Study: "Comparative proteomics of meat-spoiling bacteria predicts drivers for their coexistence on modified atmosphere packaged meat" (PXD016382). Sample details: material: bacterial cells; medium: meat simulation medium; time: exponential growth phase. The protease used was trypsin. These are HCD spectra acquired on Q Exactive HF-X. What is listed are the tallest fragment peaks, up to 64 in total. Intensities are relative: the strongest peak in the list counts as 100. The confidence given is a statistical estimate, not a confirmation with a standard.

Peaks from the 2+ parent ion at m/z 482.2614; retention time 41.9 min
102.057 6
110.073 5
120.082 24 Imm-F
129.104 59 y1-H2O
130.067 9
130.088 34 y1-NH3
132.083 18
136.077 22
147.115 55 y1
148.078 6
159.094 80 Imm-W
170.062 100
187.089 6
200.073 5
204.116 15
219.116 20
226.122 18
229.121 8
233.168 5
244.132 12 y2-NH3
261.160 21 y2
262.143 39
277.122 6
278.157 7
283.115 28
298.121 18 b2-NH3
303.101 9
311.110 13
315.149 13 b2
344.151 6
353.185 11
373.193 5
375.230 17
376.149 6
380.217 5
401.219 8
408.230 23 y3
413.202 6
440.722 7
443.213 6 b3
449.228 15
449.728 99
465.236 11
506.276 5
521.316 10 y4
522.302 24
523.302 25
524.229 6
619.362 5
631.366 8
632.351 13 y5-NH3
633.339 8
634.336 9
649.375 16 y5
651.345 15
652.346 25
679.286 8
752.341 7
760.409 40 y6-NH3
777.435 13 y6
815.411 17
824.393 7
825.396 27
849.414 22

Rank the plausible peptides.
WQQIFNK
Est. probability: 0.99